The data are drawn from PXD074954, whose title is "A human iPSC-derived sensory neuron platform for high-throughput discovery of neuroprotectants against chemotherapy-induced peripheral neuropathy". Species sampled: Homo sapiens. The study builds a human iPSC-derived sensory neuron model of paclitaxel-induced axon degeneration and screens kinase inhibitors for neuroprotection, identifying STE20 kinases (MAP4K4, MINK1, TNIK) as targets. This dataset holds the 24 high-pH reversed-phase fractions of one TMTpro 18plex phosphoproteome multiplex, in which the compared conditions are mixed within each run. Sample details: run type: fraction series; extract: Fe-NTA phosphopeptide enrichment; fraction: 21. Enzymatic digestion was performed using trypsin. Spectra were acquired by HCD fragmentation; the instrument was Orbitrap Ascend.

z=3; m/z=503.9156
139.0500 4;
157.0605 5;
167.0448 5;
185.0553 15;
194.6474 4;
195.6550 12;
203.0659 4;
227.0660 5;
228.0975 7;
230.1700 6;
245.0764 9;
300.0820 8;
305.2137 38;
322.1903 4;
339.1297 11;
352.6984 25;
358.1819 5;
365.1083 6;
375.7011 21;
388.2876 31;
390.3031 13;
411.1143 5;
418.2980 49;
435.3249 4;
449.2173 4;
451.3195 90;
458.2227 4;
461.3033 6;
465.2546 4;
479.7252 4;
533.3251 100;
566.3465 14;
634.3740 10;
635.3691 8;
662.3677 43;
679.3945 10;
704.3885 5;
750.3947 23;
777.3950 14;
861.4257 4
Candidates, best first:
1. (+304.21)-LDES(+79.97)DDK(+304.21) | likely, 70%
2. (+304.21)-LDEDS(+79.97)DK(+304.21) | unlikely, 25%
The peaks leave doubt about the order of one residue pair.
Observed mass: 1508.725 Da
Identified fragments under the best match:
ion	m/z
b2	533.3251
y1	451.3195
b1	418.2980
b3	662.3677
intact tag	305.2137
y4-H3PO4	750.3947
y4-H3PO4^2	375.7011
y2	566.3465
a1	390.3031
a3	634.3740
DE internal	245.0764
DE-H2O internal	227.0660